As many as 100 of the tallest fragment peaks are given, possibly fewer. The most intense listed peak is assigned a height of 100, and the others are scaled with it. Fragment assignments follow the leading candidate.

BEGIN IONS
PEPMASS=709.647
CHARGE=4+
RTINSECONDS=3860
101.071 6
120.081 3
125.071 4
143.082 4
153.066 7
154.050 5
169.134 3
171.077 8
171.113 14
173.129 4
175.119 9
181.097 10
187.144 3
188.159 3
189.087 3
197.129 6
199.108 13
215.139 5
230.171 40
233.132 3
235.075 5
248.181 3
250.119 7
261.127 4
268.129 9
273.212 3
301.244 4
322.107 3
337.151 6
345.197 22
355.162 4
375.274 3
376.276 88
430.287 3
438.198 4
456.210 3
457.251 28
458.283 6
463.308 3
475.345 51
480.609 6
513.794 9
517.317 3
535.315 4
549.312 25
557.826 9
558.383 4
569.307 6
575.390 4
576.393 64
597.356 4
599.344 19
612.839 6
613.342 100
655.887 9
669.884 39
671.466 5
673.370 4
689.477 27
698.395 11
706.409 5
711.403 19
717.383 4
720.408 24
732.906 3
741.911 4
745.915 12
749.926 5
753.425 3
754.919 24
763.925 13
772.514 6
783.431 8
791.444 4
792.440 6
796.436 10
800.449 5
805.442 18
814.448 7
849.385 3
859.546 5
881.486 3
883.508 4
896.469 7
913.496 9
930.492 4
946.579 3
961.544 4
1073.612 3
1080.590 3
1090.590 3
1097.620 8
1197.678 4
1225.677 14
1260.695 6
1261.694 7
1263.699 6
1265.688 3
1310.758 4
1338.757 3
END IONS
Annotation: 376.276 y1 +K[+229.1629], 475.345 y2 +V, 576.393 y3 +T, 689.477 y4 +L, 345.197 b1 +[+229.1629]-D, 458.283 b2 +I, 913.496 b6, 457.251 b6++, 513.794 b7++ +I, 1097.620 b8 +A, 549.312 b8++, 1225.677 b9 +Q, 613.342 b9++, 1338.757 b10 +I, 669.884 b10++, 720.408 b11++ +T, 763.925 b12++ +S, 814.448 b13++ +T, 558.383 y3-H2O, 671.466 y4-H2O, 772.514 y5-CH4SO, 859.546 y6-CH4SO, 946.579 y7-CH4SO, 597.356 b3-NH3, 896.469 b6-NH3, 1080.590 b8-NH3, 711.403 b11-H2O++, 754.919 b12-H2O++, 805.442 b13-H2O++, 430.287 a2, 1197.678 a9, 1310.758 a10, 171.077 TS-H2O internal, 171.113 TP-CO internal, 181.097 TP-H2O internal, 187.144 IT-CO internal, 189.087 TS internal, 197.129 IT-H2O internal, 199.108 TP internal, 215.139 IT internal, 233.132 M[+15.9949]L-CO internal, 235.075 SM[+15.9949] internal, 261.127 M[+15.9949]L internal, 322.107 SSM[+15.9949] internal, 101.071 Imm-Q, 230.171 whole tag
Suggested sequence: [+229.1629]-DIRPSDIAQITSTPTSSM[+15.9949]LTVK[+229.1629]
Confidence: 99%
Bond coverage: 14 of 21; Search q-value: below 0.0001; Protein's organism: Mus musculus; Order taken from the database: R3-D6, P14-M18
Probable co-eluting peptide: [+229.1629]-VEGGTPLFTLR (2+, m/z 709.92): 175.119 y1, 673.370 b5, 883.508 b7, 961.544 y9, 1090.590 y10

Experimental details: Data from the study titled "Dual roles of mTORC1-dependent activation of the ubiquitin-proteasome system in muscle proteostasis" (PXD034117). The sample under study is from Mus musculus. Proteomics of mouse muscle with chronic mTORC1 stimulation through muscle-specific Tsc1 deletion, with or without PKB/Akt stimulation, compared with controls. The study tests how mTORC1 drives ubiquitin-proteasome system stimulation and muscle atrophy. The sample was digested using trypsin. For these measurements the instrument was Q Exactive HF.